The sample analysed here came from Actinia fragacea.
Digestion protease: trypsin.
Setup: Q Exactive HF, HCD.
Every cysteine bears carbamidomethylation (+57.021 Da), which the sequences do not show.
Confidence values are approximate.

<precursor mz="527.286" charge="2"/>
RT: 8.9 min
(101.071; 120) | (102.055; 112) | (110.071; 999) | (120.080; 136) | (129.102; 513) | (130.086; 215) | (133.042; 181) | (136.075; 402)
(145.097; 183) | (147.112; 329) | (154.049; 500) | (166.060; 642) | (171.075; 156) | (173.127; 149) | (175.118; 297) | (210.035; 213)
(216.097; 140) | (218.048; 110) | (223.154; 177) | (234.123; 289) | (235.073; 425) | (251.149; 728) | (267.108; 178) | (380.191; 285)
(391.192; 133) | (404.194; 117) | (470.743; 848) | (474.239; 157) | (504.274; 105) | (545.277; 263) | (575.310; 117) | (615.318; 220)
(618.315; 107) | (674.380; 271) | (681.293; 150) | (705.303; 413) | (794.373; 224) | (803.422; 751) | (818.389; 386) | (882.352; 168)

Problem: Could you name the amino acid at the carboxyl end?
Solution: K, that is, lysine.

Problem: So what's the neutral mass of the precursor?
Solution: 1052.557 Da, which is the difference m/z − 1.00728 multiplied by 2.

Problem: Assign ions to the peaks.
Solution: imm(E) = 102.06, imm(H) = 110.07, y1-H2O = 129.10, y1-NH3 = 130.09, y1 = 147.11, a2 = 223.15, b2 = 251.15, int HE = 267.11, b3 = 380.19, y8++ = 470.74, y5 = 575.31, y6 = 674.38, b7 = 794.37, y7 = 803.42

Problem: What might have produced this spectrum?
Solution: IHEVSNNIK (almost certain, 99%)

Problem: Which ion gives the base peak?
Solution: Ion imm(H) is the peak at m/z 110.071: the immonium ion of histidine.

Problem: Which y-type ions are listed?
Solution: y1, y5, y6, y7 and y8.

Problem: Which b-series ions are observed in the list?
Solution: b2, b3 and b7.